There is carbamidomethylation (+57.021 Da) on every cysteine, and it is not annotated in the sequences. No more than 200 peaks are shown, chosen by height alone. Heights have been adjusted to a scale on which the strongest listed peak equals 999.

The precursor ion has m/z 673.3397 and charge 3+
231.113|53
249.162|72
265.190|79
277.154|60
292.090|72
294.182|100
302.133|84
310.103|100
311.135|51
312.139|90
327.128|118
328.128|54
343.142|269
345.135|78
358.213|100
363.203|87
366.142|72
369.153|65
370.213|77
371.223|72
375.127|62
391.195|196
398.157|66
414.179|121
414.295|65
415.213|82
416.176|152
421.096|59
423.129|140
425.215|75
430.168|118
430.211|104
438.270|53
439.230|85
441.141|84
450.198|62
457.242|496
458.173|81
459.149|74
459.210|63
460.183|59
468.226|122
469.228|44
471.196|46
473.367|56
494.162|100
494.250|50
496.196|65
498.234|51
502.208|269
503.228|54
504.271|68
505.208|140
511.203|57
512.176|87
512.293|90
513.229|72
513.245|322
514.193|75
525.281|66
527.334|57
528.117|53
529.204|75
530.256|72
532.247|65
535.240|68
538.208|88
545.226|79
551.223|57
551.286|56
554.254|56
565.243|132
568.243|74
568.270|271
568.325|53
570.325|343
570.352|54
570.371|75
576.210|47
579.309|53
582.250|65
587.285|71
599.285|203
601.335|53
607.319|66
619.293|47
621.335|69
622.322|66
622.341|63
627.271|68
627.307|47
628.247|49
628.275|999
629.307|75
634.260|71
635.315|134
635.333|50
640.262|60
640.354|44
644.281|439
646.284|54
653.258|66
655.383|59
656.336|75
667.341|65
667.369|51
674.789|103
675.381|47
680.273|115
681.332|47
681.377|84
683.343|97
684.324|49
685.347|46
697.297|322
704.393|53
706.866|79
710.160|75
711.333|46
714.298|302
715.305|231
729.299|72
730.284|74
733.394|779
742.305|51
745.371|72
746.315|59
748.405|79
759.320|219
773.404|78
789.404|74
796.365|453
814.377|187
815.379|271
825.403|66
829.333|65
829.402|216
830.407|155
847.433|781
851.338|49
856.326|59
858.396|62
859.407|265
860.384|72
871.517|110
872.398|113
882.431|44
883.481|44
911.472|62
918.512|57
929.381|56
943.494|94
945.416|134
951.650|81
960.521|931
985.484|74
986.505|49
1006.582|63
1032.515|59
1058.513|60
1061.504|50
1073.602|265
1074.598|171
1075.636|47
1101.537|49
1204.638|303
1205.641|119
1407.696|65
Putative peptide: SVDPNMAVMLLNYLYFK
Posterior probability: 99%
Elemental formula: C94H144N20O25S2
Error: -4.0 ppm
Intensity explained: 39%
Bonds covered: 11 of 16
Observed mass: 2016.997 Da
Order not shown by the fragments: S1-D3, P4-N5, A7-V8, F16-K17
Interpreted peaks:
y2 294.182
y3 457.242
y4 570.325
y5 733.394
y6 847.433
y7 960.521
y8 1073.602
y9 1204.638
b3 302.133
b5 513.229
b6 644.281
b8 814.377
b9 945.416
b10 1058.513
y2-NH3 277.154
y3-H2O 439.230
y7-NH3 943.494
b5-NH3 496.196
b7-H2O 697.297
b8-H2O 796.365
precursor-H2O+++ 667.341
int. DPN 327.128
int. PNM 343.142
int. MLL 358.213
int. LNY 391.195
int. PNMA 414.179
int. DPNM 458.173
int. PNMAV 513.245
int. YLYF 587.285
int. DPN isotope 328.128
y8 isotope 1074.598
y9 isotope 1205.641

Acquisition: Digestion protease: trypsin. Note that the instrument was timsTOF Pro.